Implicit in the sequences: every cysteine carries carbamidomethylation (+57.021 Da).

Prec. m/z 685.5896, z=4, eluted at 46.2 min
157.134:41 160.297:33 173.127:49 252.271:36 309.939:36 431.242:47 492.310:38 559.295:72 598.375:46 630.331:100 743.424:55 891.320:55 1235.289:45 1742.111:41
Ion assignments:
431.24	y4
559.30	y5
630.33	y6
743.42	y7
173.13	a2
Best match: VTEDIVYLTADEEEEFIIAQANAR
Probability correct: 60%
Precursor neutral mass: 2738.329 Da

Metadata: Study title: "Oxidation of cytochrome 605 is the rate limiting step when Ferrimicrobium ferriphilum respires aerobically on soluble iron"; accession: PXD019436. Sample from Ferrimicrobium acidiphilum DSM 19497. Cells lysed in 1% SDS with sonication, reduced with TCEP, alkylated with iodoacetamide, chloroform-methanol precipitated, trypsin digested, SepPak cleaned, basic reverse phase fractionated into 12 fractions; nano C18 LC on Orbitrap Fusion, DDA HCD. Recorded for this sample: strain: DSM 19497; material: cells. Peptides were generated by digestion with trypsin. Fragmentation: HCD; instrument: Orbitrap Fusion.